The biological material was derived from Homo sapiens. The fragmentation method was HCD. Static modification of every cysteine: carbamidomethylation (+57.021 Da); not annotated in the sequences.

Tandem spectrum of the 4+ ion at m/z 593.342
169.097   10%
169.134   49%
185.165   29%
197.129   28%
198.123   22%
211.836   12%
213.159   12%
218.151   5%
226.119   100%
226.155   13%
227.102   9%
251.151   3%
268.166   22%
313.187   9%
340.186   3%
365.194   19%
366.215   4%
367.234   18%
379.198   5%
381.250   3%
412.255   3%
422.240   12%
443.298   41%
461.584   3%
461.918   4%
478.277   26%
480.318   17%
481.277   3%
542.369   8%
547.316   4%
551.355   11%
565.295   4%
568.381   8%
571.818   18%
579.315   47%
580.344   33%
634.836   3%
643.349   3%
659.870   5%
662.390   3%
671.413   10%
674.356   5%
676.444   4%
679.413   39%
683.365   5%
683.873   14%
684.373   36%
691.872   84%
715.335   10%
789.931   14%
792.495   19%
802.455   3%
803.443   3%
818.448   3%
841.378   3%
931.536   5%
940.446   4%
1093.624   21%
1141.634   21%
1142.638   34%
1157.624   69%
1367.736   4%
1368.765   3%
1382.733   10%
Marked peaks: y2 (218.151); y4 (443.298); y5 (542.369); y6 (671.413); y7 (818.448); y8 (931.536); y10 (1157.624); y10²⁺ (579.315); y11²⁺ (643.349); y12 (1382.733); y12²⁺ (691.872); y12³⁺ (461.584); y14²⁺ (789.931); y20²⁺ (1093.624); y20⁴⁺ (547.316); b3 (313.187); b5 (481.277); b6 (580.344); b7 (679.413); b8 (792.495); y11-NH3²⁺ (634.836); y12-CH4SO²⁺ (659.870); y12-NH3²⁺ (683.365); b7-NH3 (662.390); internal-PA (169.097); internal-PV-CO (169.134); internal-VL-CO (185.165); internal-PV (197.129); internal-QP-CO (198.123); internal-VL (213.159); internal-QP (226.119); internal-PK (226.155); internal-PE (227.102); internal-PAV (268.166); internal-PEI (340.186); internal-PAVV (367.234); internal-PVPQ (422.240); internal-PAVVL (480.318); internal-PQPEI (565.295); internal-PEIM[+15.9949]EV (715.335); y12³⁺ iso1 (461.918)
Possible identities:
1. LAQPAVVLPVPQPEIM[+15.9949]EVPKAK	secure
Modifications: oxidation on M16; Formula: C109H184N26O30S; Calculated monoisotopic mass: 2369.3392 Da; Explained intensity: 77%; Backbone bonds with an ion: 15 of 21; Organism: Homo sapiens; Precursor neutral mass: 2369.339 Da